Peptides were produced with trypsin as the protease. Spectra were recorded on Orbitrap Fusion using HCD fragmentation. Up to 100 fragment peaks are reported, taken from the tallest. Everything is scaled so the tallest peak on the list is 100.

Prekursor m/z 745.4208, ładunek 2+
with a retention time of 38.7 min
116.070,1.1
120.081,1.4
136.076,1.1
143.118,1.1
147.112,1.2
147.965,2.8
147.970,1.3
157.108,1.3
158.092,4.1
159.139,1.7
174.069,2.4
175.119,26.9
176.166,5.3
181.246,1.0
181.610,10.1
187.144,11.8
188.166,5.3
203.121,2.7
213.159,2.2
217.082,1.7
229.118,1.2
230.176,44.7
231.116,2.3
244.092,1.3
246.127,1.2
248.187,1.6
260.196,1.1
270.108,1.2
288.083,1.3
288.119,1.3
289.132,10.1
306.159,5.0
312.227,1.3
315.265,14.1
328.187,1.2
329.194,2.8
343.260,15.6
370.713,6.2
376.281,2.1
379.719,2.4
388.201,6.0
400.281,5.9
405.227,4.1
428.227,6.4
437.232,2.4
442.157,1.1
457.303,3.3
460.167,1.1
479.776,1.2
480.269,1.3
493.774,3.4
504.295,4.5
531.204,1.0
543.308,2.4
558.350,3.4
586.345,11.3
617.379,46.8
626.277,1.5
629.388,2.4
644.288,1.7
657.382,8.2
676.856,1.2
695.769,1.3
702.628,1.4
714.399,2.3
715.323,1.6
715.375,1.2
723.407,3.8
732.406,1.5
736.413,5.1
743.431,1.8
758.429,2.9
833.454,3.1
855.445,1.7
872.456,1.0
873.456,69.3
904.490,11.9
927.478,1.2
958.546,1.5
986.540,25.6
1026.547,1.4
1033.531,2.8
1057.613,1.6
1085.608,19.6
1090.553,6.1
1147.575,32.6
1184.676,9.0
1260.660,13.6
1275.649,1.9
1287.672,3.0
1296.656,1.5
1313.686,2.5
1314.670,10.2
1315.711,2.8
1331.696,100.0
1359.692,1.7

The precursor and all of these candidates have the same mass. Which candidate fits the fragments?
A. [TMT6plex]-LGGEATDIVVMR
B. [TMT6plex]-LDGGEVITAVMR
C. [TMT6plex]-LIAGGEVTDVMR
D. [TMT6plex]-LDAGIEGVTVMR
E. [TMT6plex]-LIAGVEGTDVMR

Choice A, [TMT6plex]-LGGEATDIVVMR.

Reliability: confident, 99%
Peak labels:
- y1-H2O+, 157.108
- y1-NH3+, 158.092
- y1+, 175.119
- int. VM-CO, 203.121
- int. IV, 213.159
- int. TD, 217.082
- int. DI, 229.118
- int. VM, 231.116
- int. GGE, 244.092
- int. ATD-H2O, 270.108
- int. ATD, 288.119
- y2-NH3+, 289.132
- y2+, 306.159
- int. IVV, 312.227
- int. DIV, 328.187
- y3-NH3+, 388.201
- b2+, 400.281
- y3+, 405.227
- b3+, 457.303
- y4+, 504.295
- b4+, 586.345
- y5+, 617.379
- b5+, 657.382
- y6-H2O+, 714.399
- y6-NH3+, 715.375
- y6+, 732.406
- precursor-H2O++, 736.413
- b6+, 758.429
- y7+, 833.454
- b7-H2O+, 855.445
- b7+, 873.456
- y8+, 904.490
- b8+, 986.540
- y9+, 1033.531
- a9+, 1057.613
- b9+, 1085.608
- y10+, 1090.553
- y11+, 1147.575
- b10+, 1184.676
- b11+, 1315.711